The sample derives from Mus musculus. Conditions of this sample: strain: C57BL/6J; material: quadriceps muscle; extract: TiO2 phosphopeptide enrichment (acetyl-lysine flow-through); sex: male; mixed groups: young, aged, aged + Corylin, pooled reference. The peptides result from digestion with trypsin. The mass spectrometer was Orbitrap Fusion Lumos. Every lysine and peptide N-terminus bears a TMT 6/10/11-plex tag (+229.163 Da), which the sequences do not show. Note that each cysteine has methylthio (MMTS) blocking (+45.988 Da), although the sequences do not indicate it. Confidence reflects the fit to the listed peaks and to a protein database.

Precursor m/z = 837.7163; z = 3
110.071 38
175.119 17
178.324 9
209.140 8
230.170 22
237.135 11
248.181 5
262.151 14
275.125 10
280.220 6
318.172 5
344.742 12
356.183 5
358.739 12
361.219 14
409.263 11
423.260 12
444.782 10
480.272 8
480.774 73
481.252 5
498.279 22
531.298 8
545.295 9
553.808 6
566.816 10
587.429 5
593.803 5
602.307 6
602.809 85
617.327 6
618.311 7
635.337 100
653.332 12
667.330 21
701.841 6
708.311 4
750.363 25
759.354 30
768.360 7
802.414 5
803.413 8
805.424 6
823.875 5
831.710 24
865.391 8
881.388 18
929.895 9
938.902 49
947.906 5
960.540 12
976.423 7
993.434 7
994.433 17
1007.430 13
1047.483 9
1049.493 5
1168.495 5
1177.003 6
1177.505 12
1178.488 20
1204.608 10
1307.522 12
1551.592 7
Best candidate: KEEDEDES(-h2o)DEDDHHVSR
ID confidence: highly likely
Also possible: none
Theoretical neutral mass: 2510.1199 Da
Protein's organism: Mus musculus
Observed mass: 2510.127 Da
Assignments:
110.071 38 imm(H)
175.119 17 y1
178.324 9 unknown
209.140 8 internal-HV-28
230.170 22 intact tag
237.135 11 internal-HV
248.181 5 unknown
262.151 14 y2
275.125 10 internal-HH
280.220 6 unknown
318.172 5 y5^2
344.742 12 unknown
356.183 5 unknown
358.739 12 b2^2
361.219 14 y3
409.263 11 unknown
423.260 12 b3^2
444.782 10 unknown
480.272 8 y4-18
480.774 73 b4^2
481.252 5 y4-17
498.279 22 y4
531.298 8 unknown
545.295 9 b5^2
553.808 6 unknown
566.816 10 unknown
587.429 5 b1
593.803 5 b6-18^2
602.307 6 unknown
602.809 85 b6^2
617.327 6 y5-18
618.311 7 y5-17
635.337 100 y5
653.332 12 unknown
667.330 21 b7^2
701.841 6 b8^2
708.311 4 unknown
750.363 25 y6
759.354 30 b9^2
768.360 7 unknown
802.414 5 unknown
803.413 8 unknown
805.424 6 unknown
823.875 5 b10^2
831.710 24 precursor-18^3
865.391 8 y7
881.388 18 b11^2
929.895 9 b12-18^2
938.902 49 b12^2
947.906 5 unknown
960.540 12 b4
976.423 7 y8-18
993.434 7 unknown
994.433 17 y8
1007.430 13 b13^2
1047.483 9 unknown
1049.493 5 unknown
1168.495 5 unknown
1177.003 6 unknown
1177.505 12 unknown
1178.488 20 y10
1204.608 10 b6
1307.522 12 y11
1551.592 7 y13